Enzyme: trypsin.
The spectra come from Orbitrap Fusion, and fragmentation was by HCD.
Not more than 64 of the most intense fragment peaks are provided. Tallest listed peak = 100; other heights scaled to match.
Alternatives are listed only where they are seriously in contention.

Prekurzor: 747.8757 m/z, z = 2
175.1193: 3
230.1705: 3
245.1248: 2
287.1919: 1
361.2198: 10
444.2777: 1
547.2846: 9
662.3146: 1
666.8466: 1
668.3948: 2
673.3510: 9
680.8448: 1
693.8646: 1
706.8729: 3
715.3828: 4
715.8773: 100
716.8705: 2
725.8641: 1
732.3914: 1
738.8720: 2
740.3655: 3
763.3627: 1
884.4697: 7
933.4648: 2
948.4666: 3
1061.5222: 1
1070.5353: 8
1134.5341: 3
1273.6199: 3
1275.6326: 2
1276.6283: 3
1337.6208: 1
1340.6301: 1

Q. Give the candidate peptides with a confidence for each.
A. {"[+229.1629]-GM[+15.9949]QGLTDADVSR": "99%"}

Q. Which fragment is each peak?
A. 175.1193 y1; 361.2198 y3; 547.2846 y5; 662.3146 y6; 763.3627 y7; 933.4648 y9; 1061.5222 y10; 287.1919 b1; 732.3914 b5; 948.4666 b7; 1134.5341 b9; 245.1248 y2-NH3; 668.3948 b5-CH4SO; 884.4697 b7-CH4SO; 1070.5353 b9-CH4SO; 715.8773 parent-CH4SO^2+; 738.8720 parent-H2O^2+; 230.1705 cleaved tag

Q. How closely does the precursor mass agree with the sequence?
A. The error is +1.4 ppm, given a calculated m/z of 747.8746.

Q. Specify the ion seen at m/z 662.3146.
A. What appears at m/z 662.3146 is y6, namely the last 6 residues (DADVSR), charge 1+.